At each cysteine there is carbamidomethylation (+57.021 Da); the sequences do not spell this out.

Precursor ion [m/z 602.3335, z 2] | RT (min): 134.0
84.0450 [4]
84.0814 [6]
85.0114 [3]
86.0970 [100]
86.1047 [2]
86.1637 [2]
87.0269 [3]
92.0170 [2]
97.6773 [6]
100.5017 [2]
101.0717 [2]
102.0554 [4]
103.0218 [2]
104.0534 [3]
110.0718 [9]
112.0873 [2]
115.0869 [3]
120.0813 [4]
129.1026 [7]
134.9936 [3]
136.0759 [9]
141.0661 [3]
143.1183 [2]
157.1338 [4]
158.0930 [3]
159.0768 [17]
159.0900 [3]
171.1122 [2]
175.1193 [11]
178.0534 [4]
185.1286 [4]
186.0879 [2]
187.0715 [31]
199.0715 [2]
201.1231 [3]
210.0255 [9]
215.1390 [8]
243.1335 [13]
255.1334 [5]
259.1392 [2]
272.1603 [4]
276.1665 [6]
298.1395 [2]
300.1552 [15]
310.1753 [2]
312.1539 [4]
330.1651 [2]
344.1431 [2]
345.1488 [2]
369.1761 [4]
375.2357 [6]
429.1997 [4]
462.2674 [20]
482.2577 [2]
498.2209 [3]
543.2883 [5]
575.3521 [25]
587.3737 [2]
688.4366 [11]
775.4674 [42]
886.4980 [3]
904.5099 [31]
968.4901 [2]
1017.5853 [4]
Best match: N[Deamidated]ALESLLSVTR (confident)
Mods: deamidation on N1
Formula: C51H90N14O19
Theoretical neutral mass: 1202.6507 Da
Error: +1.5 ppm
Explained intensity: 76%
Bond coverage: 9 of 10
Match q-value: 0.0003
From protein: Pentacotripeptide-repeat region of PRORP domain-containing protein (LtaPh_2904451, A0A640KL19)
Position in protein: 447-457
Observed mass: 1202.652 Da
Explained peaks: y1 +R 175.1193, y2 +T 276.1665, y3 +V 375.2357, y4 +S 462.2674, y5 +L 575.3521, y6 +L 688.4366, y7 +S 775.4674, y8 +E 904.5099, y9 +L 1017.5853, b2 +N[Deamidated]A 187.0715, b3 +L 300.1552, b4 +E 429.1997, y1-17 158.0930, y2-17 259.1392, y8-18 886.4980, b5-18 498.2209, a2 159.0768, a3 272.1603, AL-28 internal 157.1338, AL internal 185.1286, SL internal 201.1231, LE-28 internal 215.1390, LE internal 243.1335, LES-18 internal 312.1539, LES internal 330.1651, imm(E-18) 84.0450, imm(L/I) 86.0970, imm(E) 102.0554, imm(R-17) 112.0873

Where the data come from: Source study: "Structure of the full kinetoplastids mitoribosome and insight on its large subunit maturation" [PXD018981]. Organisms in this study: Leishmania tarentolae and Trypanosoma cruzi cruzi. Peptides were produced with trypsin as the protease. MS/MS on Q Exactive, fragmentation by HCD.